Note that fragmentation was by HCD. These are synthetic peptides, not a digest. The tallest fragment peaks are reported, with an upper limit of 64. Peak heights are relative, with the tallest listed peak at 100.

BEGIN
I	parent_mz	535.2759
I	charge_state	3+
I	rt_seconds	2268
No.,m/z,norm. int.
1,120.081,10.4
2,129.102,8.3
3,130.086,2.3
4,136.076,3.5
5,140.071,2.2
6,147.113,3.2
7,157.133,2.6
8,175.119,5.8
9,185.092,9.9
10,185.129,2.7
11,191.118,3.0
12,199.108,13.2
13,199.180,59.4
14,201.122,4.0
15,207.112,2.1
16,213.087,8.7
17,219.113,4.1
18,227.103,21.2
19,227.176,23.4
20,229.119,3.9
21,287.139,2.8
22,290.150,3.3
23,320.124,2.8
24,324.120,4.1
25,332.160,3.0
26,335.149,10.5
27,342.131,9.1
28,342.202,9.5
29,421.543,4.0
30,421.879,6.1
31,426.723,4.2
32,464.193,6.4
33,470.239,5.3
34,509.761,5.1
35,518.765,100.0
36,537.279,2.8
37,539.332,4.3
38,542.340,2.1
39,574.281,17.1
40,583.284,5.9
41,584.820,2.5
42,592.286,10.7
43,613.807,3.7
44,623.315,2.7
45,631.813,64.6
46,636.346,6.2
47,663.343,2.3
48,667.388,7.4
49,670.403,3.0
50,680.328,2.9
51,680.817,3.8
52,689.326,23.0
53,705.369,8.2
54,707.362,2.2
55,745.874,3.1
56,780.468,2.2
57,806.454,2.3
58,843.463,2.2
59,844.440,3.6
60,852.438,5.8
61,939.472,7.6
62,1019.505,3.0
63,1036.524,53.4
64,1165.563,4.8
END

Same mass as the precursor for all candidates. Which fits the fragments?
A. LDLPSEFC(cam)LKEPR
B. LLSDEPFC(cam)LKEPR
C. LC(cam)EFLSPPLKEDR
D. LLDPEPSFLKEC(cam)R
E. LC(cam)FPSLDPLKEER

D: LLDPEPSFLKEC(cam)R.

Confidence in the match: 99%
Annotated peaks: [(175.12, "y1"), (335.15, "y2"), (464.19, "y3"), (592.29, "y4"), (705.37, "y5"), (852.44, "y6"), (426.72, "y6++"), (939.47, "y7"), (470.24, "y7++"), (1036.52, "y8"), (518.77, "y8++"), (1165.56, "y9"), (583.28, "y9++"), (631.81, "y10++"), (421.54, "y10+++"), (689.33, "y11++"), (745.87, "y12++"), (227.18, "b2"), (342.20, "b3"), (574.28, "y4-H2O"), (1019.51, "y8-NH3"), (509.76, "y8-H2O++"), (680.82, "y11-NH3++"), (199.18, "a2"), (185.09, "internal-PS"), (199.11, "internal-PE-CO"), (201.12, "internal-LD-CO"), (213.09, "internal-DP"), (227.10, "internal-PE"), (229.12, "internal-LD"), (324.12, "internal-DPE-H2O"), (332.16, "internal-PSF"), (342.13, "internal-DPE"), (120.08, "Imm-F"), (421.88, "y10+++ isotope")]